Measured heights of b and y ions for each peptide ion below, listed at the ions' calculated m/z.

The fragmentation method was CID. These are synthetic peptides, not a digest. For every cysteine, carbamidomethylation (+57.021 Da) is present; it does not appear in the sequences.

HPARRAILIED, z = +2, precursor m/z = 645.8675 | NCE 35
235.119,5(b2) 263.087,2(y2) 345.201,1(b6++) 401.743,10(b7++) 458.285,10(b8++)
462.257,2(b4) 489.255,1(y4) 493.293,4(y8++) 514.827,15(b9++) 528.812,8(y9++)
577.338,22(y10++) 579.349,100(b10++) 602.340,5(y5) 618.358,9(b5) 829.478,3(y7)
985.579,2(y8) 1056.616,2(y9)

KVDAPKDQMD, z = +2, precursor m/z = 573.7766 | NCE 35
228.171,9(b2) 265.085,11(y2) 343.198,40(b3) 377.708,8(b7++) 393.144,7(y3)
414.235,44(b4) 441.738,4(b8++) 507.258,30(b9++) 508.171,27(y4) 509.729,4(y9++)
511.287,7(b5) 636.266,8(y5) 639.382,19(b6) 733.319,100(y6) 754.409,25(b7)
804.356,80(y7) 882.468,21(b8) 919.383,94(y8) 1013.508,2(b9) 1018.451,65(y9)

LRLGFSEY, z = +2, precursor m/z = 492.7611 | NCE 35
182.081,41(y1) 270.192,22(b2) 294.187,2(b5++) 311.124,4(y2) 383.277,4(b3)
398.156,11(y3) 402.224,14(b7++) 440.298,4(b4) 545.224,3(y4) 587.366,27(b5)
602.246,2(y5) 674.398,19(b6) 715.330,30(y6) 803.441,100(b7)

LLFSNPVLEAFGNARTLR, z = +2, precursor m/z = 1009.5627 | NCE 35
374.244,2(b3) 389.251,14(y3) 461.276,5(b4) 503.283,14(y9++) 545.352,5(y4)
575.319,10(b5) 616.389,7(y5) 624.346,10(y11++) 672.372,2(b6) 722.407,100(y13++)
730.432,5(y6) 771.440,40(b7) 779.428,38(y14++) 787.453,26(y7) 815.441,7(b15++)
822.944,21(y15++) 865.965,19(b16++) 884.524,10(b8) 896.479,60(y16++) 922.507,7(b17++)
934.522,17(y8) 953.021,29(y17++) 1084.604,10(b10) 1134.601,21(y10) 1231.672,48(b11)
1247.686,24(y11) 1288.694,10(b12) 1346.754,5(y12) 1402.737,7(b13) 1443.807,19(y13)
1473.774,5(b14) 1629.875,17(b15) 1644.882,2(y15) 1730.922,5(b16) 1844.006,33(b17)

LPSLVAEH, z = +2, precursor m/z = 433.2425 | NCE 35
156.077,4(y1) 211.144,12(b2) 298.176,3(b3) 328.174,1(y6++) 356.156,7(y3)
376.701,100(y7++) 411.260,6(b4) 455.225,13(y4) 510.329,3(b5) 568.309,5(y5)
655.341,28(y6) 710.408,3(b7) 752.394,8(y7)

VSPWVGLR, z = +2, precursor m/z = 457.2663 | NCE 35
187.108,4(b2) 345.224,2(y3) 364.216,100(y6++) 407.732,2(y7++) 569.308,1(b5)
727.425,12(y6)

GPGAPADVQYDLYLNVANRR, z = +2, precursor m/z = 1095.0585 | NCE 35
566.257,3(b7) 665.325,2(b8) 729.411,2(y6) 812.434,100(y13++) 869.947,3(y14++)
953.992,18(y16++) 956.447,2(b10) 989.511,39(y17++) 1005.559,3(y8) 1018.021,44(y18++)
1071.474,15(b11) 1118.643,50(y9) 1233.670,3(y10) 1623.860,6(y13)

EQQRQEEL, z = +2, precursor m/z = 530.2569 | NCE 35
261.145,7(y2) 335.667,2(b5++) 390.187,6(y3) 400.188,9(b6++) 464.710,100(b7++)
465.736,2(y7++) 518.246,5(y4) 542.268,10(b4) 670.327,15(b5) 799.369,25(b6)
802.405,1(y6) 928.412,20(b7)

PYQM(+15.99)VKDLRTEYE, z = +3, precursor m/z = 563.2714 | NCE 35
261.123,9(b2) 311.124,11(y2) 349.161,3(y5++) 382.194,4(b6++) 389.182,10(b3)
405.703,3(y6++) 439.707,14(b7++) 440.166,8(y3) 463.217,4(y7++) 496.250,11(b8++)
527.264,22(y8++) 536.217,33(b4) 541.214,32(y4) 574.300,3(b9++) 576.798,3(y9++)
624.824,5(b10++) 635.286,10(b5) 650.316,15(y10++) 689.345,42(b11++) 697.315,11(y5)
714.345,65(y11++) 763.381,16(b6) 770.877,86(b12++) 795.877,100(y12++) 810.399,18(y6)
878.408,5(b7) 925.426,19(y7) 1053.521,1(y8) 1152.589,1(y9)

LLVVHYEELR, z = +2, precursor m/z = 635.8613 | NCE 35
227.175,23(b2) 281.689,6(b5++) 288.203,30(y2) 326.244,23(b3) 417.246,8(y3)
423.709,47(y6++) 425.312,5(b4) 473.243,29(y7++) 522.777,87(y8++) 546.288,18(y4)
562.371,22(b5) 579.319,23(y9++) 709.352,69(y5) 725.434,11(b6) 846.410,100(y6)
854.477,6(b7) 945.479,52(y7) 983.520,30(b8) 1044.547,24(y8) 1096.604,4(b9)